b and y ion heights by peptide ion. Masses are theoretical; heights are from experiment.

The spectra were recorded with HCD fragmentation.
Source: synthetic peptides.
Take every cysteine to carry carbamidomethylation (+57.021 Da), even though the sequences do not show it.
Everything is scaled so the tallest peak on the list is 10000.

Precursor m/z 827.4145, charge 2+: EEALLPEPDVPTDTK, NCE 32
> 147.113 125 (y1)
> 248.160 724 (y2)
> 259.092 1670 (b2)
> 330.130 6230 (b3)
> 363.187 257 (y3)
> 436.722 303 (y8++)
> 443.214 3052 (b4)
> 464.235 146 (y4)
> 549.769 322 (y10++)
> 556.298 465 (b5)
> 561.288 7871 (y5)
> 606.311 353 (y11++)
> 660.356 2037 (y6)
> 775.383 179 (y7)
> 872.436 4788 (y8)
> 1001.479 304 (y9)
> 1098.531 10000 (y10)
> 1211.615 1316 (y11)
> 1324.699 230 (y12)
> 1395.737 77 (y13)

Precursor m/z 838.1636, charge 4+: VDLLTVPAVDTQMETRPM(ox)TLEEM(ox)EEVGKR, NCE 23
> 175.119 419 (y1)
> 215.103 232 (b2)
> 328.187 1569 (b3)
> 441.271 299 (b4)
> 542.318 444 (b5)
> 641.387 576 (b6)
> 790.868 256 (y13++)
> 847.726 370 (y21+++)
> 871.405 171 (y22+++)
> 903.756 10000 (y23+++)
> 919.443 430 (y15++)
> 936.779 1192 (y24+++)
> 970.461 444 (y25+++)
> 993.467 170 (y8)
> 1049.484 386 (y17++)
> 1164.037 403 (y19++)
> 1221.551 530 (y20++)
> 1271.085 450 (y21++)
> 1355.130 586 (y23++)

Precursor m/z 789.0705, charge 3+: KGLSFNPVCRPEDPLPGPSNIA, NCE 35
> 186.124 488 (b2)
> 203.139 1017 (y2)
> 299.208 577 (b3)
> 317.182 459 (y3)
> 501.267 1010 (y5)
> 533.308 530 (b5)
> 580.306 432 (b10++)
> 647.351 1240 (b6)
> 655.341 3577 (y7)
> 693.353 756 (b12++)
> 744.404 648 (b7)
> 750.867 5708 (b13++)
> 799.393 2136 (b14++)
> 855.935 10000 (b15++)
> 904.462 456 (b16++)
> 932.972 2837 (b17++)
> 1003.503 449 (b9)
> 1025.015 473 (b19++)
> 1082.036 1512 (b20++)

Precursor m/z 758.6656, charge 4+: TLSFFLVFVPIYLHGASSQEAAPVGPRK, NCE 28
> 147.113 746 (y1)
> 186.124 401 (y5+++)
> 215.139 4009 (b2)
> 242.154 745 (y7+++)
> 302.171 1313 (b3)
> 327.208 1584 (y6++)
> 362.727 224 (y7++)
> 449.239 386 (b4)
> 457.288 1035 (y4)
> 526.796 239 (y10++)
> 596.308 950 (b5)
> 653.409 3792 (y6)
> 660.022 4180 (y19+++)
> 677.857 727 (y14++)
> 693.044 1046 (y20+++)
> 709.392 798 (b6)
> 724.446 774 (y7)
> 742.067 324 (y21+++)
> 746.387 1685 (y15++)
> 795.484 613 (y8)
> 802.929 599 (y16++)
> 867.984 319 (b15++)
> 884.460 924 (y17++)
> 903.503 635 (b16++)
> 924.526 664 (y9)
> 941.003 383 (y18++)
> 962.516 510 (b27+++)
> 989.529 10000 (y19++)
> 990.535 6860 (b18++)
> 1039.063 1317 (y20++)
> 1054.564 1447 (b19++)
> 1112.597 3020 (y21++)
> 1139.617 325 (y11)
> 1162.131 1074 (y22++)
> 1218.674 327 (y23++)
> 1226.649 329 (y12)
> 1354.707 597 (y14)
> 1491.766 306 (y15)

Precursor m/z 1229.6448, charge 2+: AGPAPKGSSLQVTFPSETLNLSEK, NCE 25
> 226.119 1045 (b3)
> 297.156 1406 (b4)
> 363.187 2019 (y3)
> 476.271 1582 (y4)
> 522.303 1018 (b6)
> 579.325 698 (b7)
> 590.314 1301 (y5)
> 804.446 1615 (y7)
> 866.473 1479 (b10)
> 994.532 1707 (b11)
> 1048.555 1266 (b21++)
> 1081.571 7212 (y20++)
> 1093.600 2856 (b12)
> 1117.573 10000 (y10)
> 1165.616 2769 (y22++)
> 1194.648 2769 (b13)
> 1264.642 2537 (y11)
> 1341.716 8027 (b14)
> 1365.690 3345 (y12)
> 1464.758 1320 (y13)
> 1654.844 924 (b17)

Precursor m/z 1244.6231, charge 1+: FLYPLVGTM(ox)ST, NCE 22
> 261.160 56 (b2)
> 354.133 58 (y3)
> 424.223 159 (b3)
> 455.181 74 (y4)
> 512.202 342 (y5)
> 521.276 118 (b4)
> 611.271 2181 (y6)
> 634.360 554 (b5)
> 724.355 91 (y7)
> 733.428 5625 (b6)
> 790.450 858 (b7)
> 821.407 10000 (y8)
> 891.497 1135 (b8)
> 984.471 2952 (y9)
> 1038.533 1611 (b9)
> 1097.555 112 (y10)
> 1125.565 1154 (b10)

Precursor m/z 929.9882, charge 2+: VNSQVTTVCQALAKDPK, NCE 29
> 147.113 597 (y1)
> 214.119 1512 (b2)
> 244.166 10000 (y2)
> 429.209 2357 (b4)
> 528.278 1525 (b5)
> 558.325 1031 (y5)
> 823.433 1792 (y15++)
> 1030.535 2827 (y9)
> 1129.603 1004 (y10)
> 1230.651 1979 (y11)
> 1430.767 1132 (y13)
> 1615.811 2690 (b15)

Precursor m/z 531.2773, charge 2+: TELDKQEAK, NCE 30
> 147.113 5273 (y1)
> 218.150 4727 (y2)
> 231.098 4800 (b2)
> 416.232 3909 (y7++)
> 718.373 3638 (y6)
> 831.457 10000 (y7)

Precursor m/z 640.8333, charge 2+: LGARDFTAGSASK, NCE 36
> 147.113 5791 (y1)
> 171.113 1132 (b2)
> 234.145 10000 (y2)
> 242.150 336 (b3)
> 305.182 2751 (y3)
> 381.201 194 (b7++)
> 392.214 1208 (y4)
> 398.251 754 (b4)
> 416.719 384 (b8++)
> 445.230 888 (b9++)
> 449.235 1761 (y5)
> 488.746 679 (b10++)
> 513.278 1871 (b5)
> 520.262 1225 (y10++)
> 520.273 1225 (y6)
> 555.781 395 (y11++)
> 584.291 886 (y12++)
> 621.320 720 (y7)
> 660.346 886 (b6)
> 761.394 2073 (b7)
> 768.389 917 (y8)
> 832.431 2330 (b8)
> 883.416 613 (y9)
> 889.453 4373 (b9)
> 976.485 4111 (b10)
> 1047.522 3687 (b11)
> 1134.554 2069 (b12)
> 1167.575 186 (y12)

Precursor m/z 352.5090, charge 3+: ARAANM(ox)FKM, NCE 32
> 150.058 5132 (y1)
> 228.146 4753 (b2)
> 278.153 4304 (y2)
> 299.183 4675 (b3)
> 370.220 6592 (b4)
> 425.222 1896 (y3)
> 484.263 10000 (b5)
> 572.257 721 (y4)

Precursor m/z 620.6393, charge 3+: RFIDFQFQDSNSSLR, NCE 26
> 175.119 406 (y1)
> 266.648 51 (b4++)
> 288.203 295 (y2)
> 288.659 42 (y5++)
> 304.177 190 (b2)
> 332.175 95 (y6++)
> 340.182 685 (b5++)
> 375.235 654 (y3)
> 389.688 72 (y7++)
> 404.211 1149 (b6++)
> 417.261 1200 (b3)
> 453.717 609 (y8++)
> 462.267 1362 (y4)
> 477.745 667 (b7++)
> 527.252 1222 (y9++)
> 532.288 4387 (b4)
> 541.775 130 (b8++)
> 576.310 1769 (y5)
> 591.281 144 (y10++)
> 599.288 361 (b9++)
> 642.804 171 (b10++)
> 663.342 3408 (y6)
> 679.356 3716 (b5)
> 699.826 61 (b11++)
> 743.341 246 (b12++)
> 778.369 8110 (y7)
> 807.415 10000 (b6)
> 906.428 4331 (y8)
> 954.483 2285 (b7)
> 1053.496 2634 (y9)
> 1082.542 337 (b8)
> 1181.555 70 (y10)
> 1197.569 187 (b9)
> 1284.601 37 (b10)

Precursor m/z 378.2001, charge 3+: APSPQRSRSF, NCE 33
> 166.086 507 (y1)
> 169.097 443 (b2)
> 253.118 307 (y2)
> 390.709 329 (y6++)
> 409.219 3867 (y3)
> 439.236 6416 (y7++)
> 482.752 10000 (y8++)
> 496.251 497 (y4)
> 531.278 4485 (y9++)